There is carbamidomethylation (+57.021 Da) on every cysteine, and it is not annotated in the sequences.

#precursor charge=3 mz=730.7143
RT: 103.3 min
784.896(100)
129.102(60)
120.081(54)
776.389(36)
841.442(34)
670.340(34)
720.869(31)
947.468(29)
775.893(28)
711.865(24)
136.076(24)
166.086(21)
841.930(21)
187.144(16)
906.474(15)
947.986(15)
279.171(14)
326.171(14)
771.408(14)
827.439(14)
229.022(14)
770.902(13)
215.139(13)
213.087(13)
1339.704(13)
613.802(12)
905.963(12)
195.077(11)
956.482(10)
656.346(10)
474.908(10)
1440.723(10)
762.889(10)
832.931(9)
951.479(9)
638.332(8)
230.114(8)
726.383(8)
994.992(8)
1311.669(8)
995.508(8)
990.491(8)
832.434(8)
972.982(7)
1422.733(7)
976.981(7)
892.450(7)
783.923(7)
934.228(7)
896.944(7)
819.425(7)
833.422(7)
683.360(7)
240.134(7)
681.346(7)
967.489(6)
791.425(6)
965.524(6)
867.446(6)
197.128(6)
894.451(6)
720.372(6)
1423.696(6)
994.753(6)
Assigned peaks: F immonium (120.08), y_1 (166.09), internal-LT-CO (187.14), internal-LT-H2O (197.13), internal-LT (215.14), internal-TQ (230.11), b_2-H2O (240.13), y_2 (279.17), b_10(2+) (613.80), b_11(2+) (670.34), b_12-H2O(2+) (711.87), b_12(2+) (720.87), b_13-H2O(2+) (775.89), b_13-NH3(2+) (776.39), b_13(2+) (784.90), b_14-H2O(2+) (832.43), b_14-NH3(2+) (832.93), b_14(2+) (841.44), b_15-H2O(2+) (896.94), b_15(2+) (905.96), b_16-H2O(2+) (947.47), b_16-NH3(2+) (947.99), b_16(2+) (956.48), b_11 (1339.70), b_12-H2O (1422.73), b_12-NH3 (1423.70), b_12 (1440.72)
Proposed peptides:
1. KEVFTRFCTGLTQIETLF: strong, 90%
Modified residues: only the fixed ones; Chemical formula: C100H156N24O29S; Calculated monoisotopic mass: 2189.1191 Da; Backbone bonds with an ion: 8 of 17; From protein: Creatine kinase B-type (CKB, P12277); Residues: 247-264; Species: Homo sapiens; Residues whose order the peaks leave open: K1-G10

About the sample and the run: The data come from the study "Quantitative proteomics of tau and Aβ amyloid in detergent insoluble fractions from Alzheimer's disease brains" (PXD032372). The sample is from Homo sapiens. Conditions of this sample: material: frontal cortex; clinical group: Alzheimer's disease. Peptides were produced with Lys-N as the protease. How were the spectra acquired? On Orbitrap Eclipse, using HCD.